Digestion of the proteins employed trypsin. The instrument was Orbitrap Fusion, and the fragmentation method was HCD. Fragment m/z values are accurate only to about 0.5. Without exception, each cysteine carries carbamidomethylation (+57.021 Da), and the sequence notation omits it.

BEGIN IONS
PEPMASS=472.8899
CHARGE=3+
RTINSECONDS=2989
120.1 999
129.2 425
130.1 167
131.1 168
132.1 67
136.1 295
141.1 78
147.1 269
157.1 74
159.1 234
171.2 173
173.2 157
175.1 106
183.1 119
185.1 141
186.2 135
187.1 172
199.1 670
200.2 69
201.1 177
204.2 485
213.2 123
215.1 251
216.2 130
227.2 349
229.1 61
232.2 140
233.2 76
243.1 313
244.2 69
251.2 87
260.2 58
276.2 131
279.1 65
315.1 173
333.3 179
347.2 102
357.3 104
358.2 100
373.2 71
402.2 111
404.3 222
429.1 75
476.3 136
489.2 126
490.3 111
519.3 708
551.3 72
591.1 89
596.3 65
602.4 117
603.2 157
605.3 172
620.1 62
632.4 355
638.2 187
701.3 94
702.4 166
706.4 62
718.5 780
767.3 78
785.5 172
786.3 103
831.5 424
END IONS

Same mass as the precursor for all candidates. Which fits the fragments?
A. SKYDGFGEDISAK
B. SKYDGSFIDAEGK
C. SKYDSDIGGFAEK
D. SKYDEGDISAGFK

Chosen: B (SKYDGSFIDAEGK). Matched fragment ions of the b and y series: 5 for A, 12 for B, 6 for C and 3 for D.

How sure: 99%
Fragment ions:
imm. F: 120.1
y1-H2O: 129.2
imm. Y: 136.1
y1: 147.1
b2-NH3: 199.1
y2: 204.2
y5 2+: 260.2
b5 2+: 276.2
y3: 333.3
y4: 404.3
y5: 519.3
b5: 551.3
y6: 632.4
b7-H2O: 767.3
b7: 785.5
b7 M+1: 786.3